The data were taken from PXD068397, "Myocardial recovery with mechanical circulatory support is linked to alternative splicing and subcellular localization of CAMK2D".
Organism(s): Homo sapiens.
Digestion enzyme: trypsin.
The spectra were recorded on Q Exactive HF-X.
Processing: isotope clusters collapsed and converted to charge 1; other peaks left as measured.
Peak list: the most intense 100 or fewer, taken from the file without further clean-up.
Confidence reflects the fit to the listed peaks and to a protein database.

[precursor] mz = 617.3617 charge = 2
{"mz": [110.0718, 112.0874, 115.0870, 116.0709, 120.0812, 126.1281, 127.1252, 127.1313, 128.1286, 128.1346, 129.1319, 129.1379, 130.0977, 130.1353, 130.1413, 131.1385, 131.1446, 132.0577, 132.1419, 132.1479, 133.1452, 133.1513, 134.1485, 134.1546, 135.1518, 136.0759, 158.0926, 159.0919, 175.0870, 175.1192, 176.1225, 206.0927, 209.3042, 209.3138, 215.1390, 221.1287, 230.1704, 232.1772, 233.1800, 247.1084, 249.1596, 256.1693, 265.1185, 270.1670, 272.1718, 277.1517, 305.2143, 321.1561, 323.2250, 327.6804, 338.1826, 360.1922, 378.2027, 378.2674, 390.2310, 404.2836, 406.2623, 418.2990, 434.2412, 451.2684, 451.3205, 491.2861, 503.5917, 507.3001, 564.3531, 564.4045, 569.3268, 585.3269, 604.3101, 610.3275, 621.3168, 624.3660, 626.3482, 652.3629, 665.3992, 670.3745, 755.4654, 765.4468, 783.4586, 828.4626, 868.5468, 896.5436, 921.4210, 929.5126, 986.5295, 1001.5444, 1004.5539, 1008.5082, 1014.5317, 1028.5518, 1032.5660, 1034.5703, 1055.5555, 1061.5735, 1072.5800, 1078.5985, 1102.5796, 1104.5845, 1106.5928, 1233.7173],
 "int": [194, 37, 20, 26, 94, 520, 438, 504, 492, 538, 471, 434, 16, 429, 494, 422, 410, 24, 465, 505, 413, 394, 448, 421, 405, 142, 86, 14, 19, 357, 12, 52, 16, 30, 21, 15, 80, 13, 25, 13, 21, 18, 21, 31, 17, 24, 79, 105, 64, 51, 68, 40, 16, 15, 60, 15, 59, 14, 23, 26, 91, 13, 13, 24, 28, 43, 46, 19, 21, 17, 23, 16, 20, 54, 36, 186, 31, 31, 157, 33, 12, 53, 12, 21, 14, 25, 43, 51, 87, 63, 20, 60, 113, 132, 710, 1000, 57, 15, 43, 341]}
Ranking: {"(tmtpro)-TYTLIYR": "secure, 99%"}
PTMs: a TMTpro tag on the N-terminus
Calculated mass: 1232.7090 Da
Mass error: -0.1 ppm
Explained intensity: 73%
Cleavages seen: 6 of 6
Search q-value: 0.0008
Taxon: Homo sapiens
Measured neutral mass: 1232.709 Da
Explained peaks:
128.1346	reporter
126.1281	reporter
132.1479	reporter
127.1313	reporter
130.1413	reporter
128.1286	reporter
129.1319	reporter
132.1419	reporter
134.1485	reporter
127.1252	reporter
129.1379	reporter
130.1353	reporter
131.1385	reporter
134.1546	reporter
133.1452	reporter
131.1446	reporter
135.1518	reporter
133.1513	reporter
175.1192	y1
1233.7173	parent
670.3745	b3
783.4586	b4
136.0759	immonium Y
321.1561	y2-17
158.0926	y1-17
305.2143	cleaved tag
338.1826	y2
406.2623	b1
652.3629	b3-18
896.5436	b5
569.3268	b2
360.1922	int(YTL-18)
112.0874	immonium R-17
665.3992	y5
828.4626	y6
765.4468	b4-18
755.4654	a4
564.3531	y4
451.2684	y3
434.2412	y3-17
378.2027	int(YTL)
378.2674	a1
491.2861	int(YTLI)
176.1225	y1+i
868.5468	a5